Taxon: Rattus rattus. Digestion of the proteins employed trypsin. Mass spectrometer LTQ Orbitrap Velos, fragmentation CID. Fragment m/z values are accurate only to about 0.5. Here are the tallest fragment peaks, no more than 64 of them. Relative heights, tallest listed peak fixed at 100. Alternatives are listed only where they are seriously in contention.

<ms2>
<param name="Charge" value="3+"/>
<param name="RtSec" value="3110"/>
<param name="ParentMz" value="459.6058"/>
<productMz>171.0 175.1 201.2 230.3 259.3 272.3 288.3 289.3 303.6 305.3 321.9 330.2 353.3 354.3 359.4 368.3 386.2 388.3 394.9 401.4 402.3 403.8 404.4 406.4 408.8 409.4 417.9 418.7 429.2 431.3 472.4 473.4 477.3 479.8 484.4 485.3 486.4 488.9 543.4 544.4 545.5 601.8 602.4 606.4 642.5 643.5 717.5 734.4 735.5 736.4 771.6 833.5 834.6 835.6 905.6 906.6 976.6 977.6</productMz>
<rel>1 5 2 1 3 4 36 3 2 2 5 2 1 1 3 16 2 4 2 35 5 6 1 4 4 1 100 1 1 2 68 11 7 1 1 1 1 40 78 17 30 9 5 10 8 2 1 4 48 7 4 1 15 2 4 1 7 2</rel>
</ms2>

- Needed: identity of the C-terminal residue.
  R, arginine.

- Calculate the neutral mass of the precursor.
  The neutral mass is 1375.796 Da, from (m/z − 1.00728) × 3.

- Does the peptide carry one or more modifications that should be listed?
  Yes. Reportable: an iTRAQ 8-plex tag on the N-terminus.

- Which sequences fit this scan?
  (itraq8)-TAEEVAALIR
Reliability: firm, 99%
Next best: none

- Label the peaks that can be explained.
  175.1,y1
288.3,y2
401.4,y3
472.4,y4
543.4,y5
272.3,y5^2
642.5,y6
321.9,y6^2
771.6,y7
406.4,b1
477.3,b2
606.4,b3
735.5,b4
368.3,b4^2
834.6,b5
417.9,b5^2
905.6,b6
976.6,b7
488.9,b7^2
545.5,b8^2
601.8,b9^2
408.8,b5-18^2
402.3,y3 isotope
473.4,y4 isotope
544.4,y5 isotope
643.5,y6 isotope
736.4,b4 isotope
835.6,b5 isotope
906.6,b6 isotope
977.6,b7 isotope